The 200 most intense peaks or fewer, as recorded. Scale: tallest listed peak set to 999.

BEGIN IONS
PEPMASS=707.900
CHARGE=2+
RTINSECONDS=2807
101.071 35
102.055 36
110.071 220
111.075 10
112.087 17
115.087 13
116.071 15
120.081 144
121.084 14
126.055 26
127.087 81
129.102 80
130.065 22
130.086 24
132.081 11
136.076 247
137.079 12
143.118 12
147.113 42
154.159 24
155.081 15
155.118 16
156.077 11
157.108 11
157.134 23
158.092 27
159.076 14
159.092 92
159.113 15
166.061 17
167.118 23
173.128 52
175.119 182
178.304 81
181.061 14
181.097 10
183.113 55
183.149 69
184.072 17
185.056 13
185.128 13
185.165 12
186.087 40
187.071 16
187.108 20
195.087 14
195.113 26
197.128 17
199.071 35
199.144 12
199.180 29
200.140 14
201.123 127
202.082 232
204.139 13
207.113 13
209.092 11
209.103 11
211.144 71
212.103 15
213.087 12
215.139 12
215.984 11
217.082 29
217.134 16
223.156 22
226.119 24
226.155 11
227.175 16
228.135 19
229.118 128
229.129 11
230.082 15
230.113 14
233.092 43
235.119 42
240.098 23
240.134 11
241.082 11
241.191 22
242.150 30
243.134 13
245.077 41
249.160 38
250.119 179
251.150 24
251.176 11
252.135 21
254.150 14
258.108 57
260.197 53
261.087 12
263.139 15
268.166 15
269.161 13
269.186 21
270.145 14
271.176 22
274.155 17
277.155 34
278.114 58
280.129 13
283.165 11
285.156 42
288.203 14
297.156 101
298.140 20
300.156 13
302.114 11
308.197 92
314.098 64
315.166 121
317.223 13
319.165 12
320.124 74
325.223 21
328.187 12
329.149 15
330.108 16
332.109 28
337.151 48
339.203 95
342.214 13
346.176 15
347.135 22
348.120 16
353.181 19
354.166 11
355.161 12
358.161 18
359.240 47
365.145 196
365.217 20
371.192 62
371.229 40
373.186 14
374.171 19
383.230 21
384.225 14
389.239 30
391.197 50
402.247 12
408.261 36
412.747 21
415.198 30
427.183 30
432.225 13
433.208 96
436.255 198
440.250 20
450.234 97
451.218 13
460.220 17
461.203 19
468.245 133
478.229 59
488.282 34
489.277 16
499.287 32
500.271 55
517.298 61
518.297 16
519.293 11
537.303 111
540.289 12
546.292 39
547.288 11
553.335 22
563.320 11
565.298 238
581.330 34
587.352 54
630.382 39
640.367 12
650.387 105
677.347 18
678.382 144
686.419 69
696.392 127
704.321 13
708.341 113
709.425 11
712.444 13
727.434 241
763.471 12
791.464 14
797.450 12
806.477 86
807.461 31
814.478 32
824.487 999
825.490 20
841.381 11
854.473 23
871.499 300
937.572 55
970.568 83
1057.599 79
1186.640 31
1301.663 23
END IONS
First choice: ISNYLPPLQELK (confident)
Chemical formula: C66H107N15O19
Monoisotopic mass: 1413.7868 Da
Backbone bonds with an ion: 10 of 11
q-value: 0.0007
Observed mass: 1413.785 Da
Order not shown by the fragments: I1-S2
Fragment assignments: y7 at 824.487, imm Y at 136.076, y6 at 727.434, internal-PPLQE at 565.298, internal-PPLQ at 436.255, internal-SNY at 365.145, internal-PPLQEL at 678.382, internal-PLQE at 468.245, b2 at 201.123, b3 at 315.166, b3-H2O at 297.156, a4 at 450.234, internal-PLQ at 339.203, internal-LPP at 308.197, y7-H2O at 806.477, y1-H2O at 129.102, internal-LQE at 371.192, y4 at 517.298, b4 at 478.229, y8 at 937.572, b2-H2O at 183.113, y4-NH3 at 500.271, y2 at 260.197, a2 at 173.128, internal-NYL at 391.197, y1 at 147.113, y3-H2O at 371.229, y5 at 630.382, imm E at 102.055, imm Q at 101.071, internal-PLQEL at 581.330, y4-H2O at 499.287, y7-NH3 at 807.461, y3 at 389.239, y1-NH3 at 130.086, internal-SNY-H2O at 347.135, y7 2+ at 412.747, b3-NH3 at 298.140, y7 M+1 at 825.490, b4-NH3 at 461.203, internal-LQE-H2O at 353.181, b4-H2O at 460.220, y4 M+1 at 518.297, imm Y M+1 at 137.079

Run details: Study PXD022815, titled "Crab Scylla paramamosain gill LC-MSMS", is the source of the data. Source species: Scylla paramamosain. The protease here was trypsin. Fragment spectra were generated by HCD and measured on Orbitrap Fusion Lumos.